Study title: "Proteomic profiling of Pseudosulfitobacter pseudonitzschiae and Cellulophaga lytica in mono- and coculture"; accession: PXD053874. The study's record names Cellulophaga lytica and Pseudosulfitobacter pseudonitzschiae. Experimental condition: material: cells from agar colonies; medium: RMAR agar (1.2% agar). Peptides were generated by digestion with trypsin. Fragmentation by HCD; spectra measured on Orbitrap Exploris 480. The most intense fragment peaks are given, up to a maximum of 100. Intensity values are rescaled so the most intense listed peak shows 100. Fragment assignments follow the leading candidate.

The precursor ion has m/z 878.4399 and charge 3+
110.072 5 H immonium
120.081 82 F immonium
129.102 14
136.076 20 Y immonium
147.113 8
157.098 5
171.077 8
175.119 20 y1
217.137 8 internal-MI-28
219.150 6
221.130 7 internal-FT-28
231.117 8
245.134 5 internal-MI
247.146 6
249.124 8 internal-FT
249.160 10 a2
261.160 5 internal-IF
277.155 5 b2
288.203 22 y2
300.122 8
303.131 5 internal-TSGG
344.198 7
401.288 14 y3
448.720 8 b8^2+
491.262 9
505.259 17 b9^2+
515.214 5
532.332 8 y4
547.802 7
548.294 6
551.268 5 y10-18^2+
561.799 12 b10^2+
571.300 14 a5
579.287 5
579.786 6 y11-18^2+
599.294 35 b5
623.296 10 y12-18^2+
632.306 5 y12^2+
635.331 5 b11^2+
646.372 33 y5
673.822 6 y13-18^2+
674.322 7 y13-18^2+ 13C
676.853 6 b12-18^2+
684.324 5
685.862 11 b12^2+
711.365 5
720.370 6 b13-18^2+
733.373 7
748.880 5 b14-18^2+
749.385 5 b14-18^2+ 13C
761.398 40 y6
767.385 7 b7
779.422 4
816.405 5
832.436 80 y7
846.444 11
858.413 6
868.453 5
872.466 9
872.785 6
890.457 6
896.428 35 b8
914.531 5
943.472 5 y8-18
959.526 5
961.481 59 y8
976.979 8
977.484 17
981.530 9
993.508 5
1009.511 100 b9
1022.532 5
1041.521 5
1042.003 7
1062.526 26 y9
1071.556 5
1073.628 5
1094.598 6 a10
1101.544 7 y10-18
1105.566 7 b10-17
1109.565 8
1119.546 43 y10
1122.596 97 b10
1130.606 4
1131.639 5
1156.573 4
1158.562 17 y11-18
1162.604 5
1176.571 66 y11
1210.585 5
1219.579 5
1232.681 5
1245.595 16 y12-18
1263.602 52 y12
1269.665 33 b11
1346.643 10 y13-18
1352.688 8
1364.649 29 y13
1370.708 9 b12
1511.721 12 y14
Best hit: YLNAHPAEIIFTSGGTEADNMILR (confidence 99%)
PTMs: none; Elemental formula: C116H181N31O37S; Precursor mass error: +0.9 ppm; Share of listed intensity explained: 80%; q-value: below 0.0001; Protein match: cysteine desulfurase (Celly_0024, F0RFB7); Position in protein: 57-80; Observed mass: 2632.298 Da; Order not shown by the fragments: Y1-L2, N3-H5, P6-A7